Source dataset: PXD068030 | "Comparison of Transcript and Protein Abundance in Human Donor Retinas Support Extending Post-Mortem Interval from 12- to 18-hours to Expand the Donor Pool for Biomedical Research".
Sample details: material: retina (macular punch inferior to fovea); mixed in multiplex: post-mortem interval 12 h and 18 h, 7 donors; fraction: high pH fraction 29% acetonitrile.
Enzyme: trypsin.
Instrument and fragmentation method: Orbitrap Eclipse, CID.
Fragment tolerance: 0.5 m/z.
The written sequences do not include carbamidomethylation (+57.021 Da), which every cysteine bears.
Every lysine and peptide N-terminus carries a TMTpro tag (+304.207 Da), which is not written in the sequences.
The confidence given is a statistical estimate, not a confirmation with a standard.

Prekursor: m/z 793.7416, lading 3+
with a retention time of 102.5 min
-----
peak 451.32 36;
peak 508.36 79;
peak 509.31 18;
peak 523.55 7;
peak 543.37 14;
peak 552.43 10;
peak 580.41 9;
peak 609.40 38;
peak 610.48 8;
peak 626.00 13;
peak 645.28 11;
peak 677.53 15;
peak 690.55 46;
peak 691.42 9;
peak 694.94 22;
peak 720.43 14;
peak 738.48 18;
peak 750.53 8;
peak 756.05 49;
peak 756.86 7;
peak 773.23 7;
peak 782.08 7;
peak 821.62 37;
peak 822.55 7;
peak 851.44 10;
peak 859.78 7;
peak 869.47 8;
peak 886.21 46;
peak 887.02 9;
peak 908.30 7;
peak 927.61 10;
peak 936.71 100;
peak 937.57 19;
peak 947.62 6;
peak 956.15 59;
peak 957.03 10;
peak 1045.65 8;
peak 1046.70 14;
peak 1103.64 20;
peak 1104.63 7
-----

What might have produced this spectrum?
GSLDPESIFEMMETGK
Estimated confidence: almost certain

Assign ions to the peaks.
- y1, 451.32
- y2, 508.36
- y3, 609.40
- y4, 738.48
- y5, 869.47
- b4, 677.53
- b8, 1103.64
- b8++, 552.43
- b9++, 626.00
- b10++, 690.55
- b11++, 756.05
- b12++, 821.62
- b13++, 886.21
- b14++, 936.71
- y4-H2O, 720.43
- b8-H2O++, 543.37
- b14-H2O++, 927.61
- b15-H2O++, 956.15
- y5-H2O or y12++, 851.44
- y2 iso1, 509.31
- y3 iso1, 610.48
- b8 iso1, 1104.63

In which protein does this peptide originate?
Exosome complex component RRP42 (EXOSC7, Q15024), residues 245 to 260.

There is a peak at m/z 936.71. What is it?
m/z 936.71 is identified as b14++, representing the first 14 residues (GSLDPESIFEMMET), charge 2+.

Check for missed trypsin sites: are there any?
It has none.

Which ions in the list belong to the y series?
y1, y2, y3, y4 and y5.